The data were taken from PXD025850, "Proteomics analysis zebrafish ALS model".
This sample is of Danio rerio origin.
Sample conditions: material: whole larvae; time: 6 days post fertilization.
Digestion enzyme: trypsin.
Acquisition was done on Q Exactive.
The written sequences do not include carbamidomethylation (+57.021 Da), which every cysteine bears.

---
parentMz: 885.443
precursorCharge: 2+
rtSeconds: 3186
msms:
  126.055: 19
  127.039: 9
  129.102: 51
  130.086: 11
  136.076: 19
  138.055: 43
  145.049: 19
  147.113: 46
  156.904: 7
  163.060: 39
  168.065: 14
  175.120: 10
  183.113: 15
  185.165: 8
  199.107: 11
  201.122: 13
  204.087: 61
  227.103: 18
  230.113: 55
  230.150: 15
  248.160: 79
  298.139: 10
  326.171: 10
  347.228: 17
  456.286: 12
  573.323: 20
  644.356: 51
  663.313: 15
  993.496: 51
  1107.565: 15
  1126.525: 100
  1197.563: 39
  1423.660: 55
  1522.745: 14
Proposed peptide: TQYNRPGPPDAPEVTK, probability 90%
Molecular formula: C77H120N22O26
Calculated mass: 1768.8744 Da
Share of listed intensity explained: 72%
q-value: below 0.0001
Species: Danio rerio
Precursor neutral mass: 1768.871 Da
What each peak is: y1 (147.113) | y2 (248.160) | y3 (347.228) | y5 (573.323) | y6 (644.356) | y11 (1107.565) | b2 (230.113) | b10 (1126.525) | b11 (1197.563) | b13 (1423.660) | y1-H2O (129.102) | y1-NH3 (130.086) | y2-H2O (230.150) | b9-H2O (993.496) | internal VT-H2O (183.113) | internal PE-CO (199.107) | internal VT (201.122) | internal PE (227.103) | internal APE (298.139) | internal PEV (326.171) | immonium Y (136.076)